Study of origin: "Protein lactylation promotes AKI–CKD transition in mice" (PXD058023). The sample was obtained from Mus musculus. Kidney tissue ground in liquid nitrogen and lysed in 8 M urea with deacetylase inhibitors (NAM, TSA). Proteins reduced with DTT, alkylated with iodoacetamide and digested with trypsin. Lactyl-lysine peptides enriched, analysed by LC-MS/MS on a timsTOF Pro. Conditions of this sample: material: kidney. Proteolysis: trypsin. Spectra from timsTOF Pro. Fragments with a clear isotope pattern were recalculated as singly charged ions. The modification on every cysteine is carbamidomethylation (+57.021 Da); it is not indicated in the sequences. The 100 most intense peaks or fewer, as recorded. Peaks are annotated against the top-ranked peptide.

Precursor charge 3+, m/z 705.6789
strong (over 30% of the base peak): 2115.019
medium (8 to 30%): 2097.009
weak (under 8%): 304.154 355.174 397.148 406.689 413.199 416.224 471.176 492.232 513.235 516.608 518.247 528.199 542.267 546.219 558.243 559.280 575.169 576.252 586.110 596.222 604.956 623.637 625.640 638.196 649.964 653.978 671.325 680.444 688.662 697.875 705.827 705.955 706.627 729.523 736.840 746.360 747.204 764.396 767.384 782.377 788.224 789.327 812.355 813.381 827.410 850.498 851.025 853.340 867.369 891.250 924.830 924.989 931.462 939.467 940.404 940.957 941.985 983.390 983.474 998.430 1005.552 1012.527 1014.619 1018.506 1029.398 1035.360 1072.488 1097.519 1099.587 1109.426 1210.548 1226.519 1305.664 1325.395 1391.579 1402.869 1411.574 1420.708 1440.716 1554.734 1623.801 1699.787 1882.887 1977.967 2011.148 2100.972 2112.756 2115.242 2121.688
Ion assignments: y4 416.22; y8 812.36; y8++ 406.69; y9 998.43; y10 1097.52; y14 1623.80; y16++ 940.96; y17 1977.97; b4 492.23; b7 931.46; b8 1018.51; b11 1440.72; b14 1699.79; y5-H2O 513.24; b9-H2O 1099.59; precursor 2115.02
Peptide: HPAWPQK(+86.04)SVWHGSDPSGR, outside chance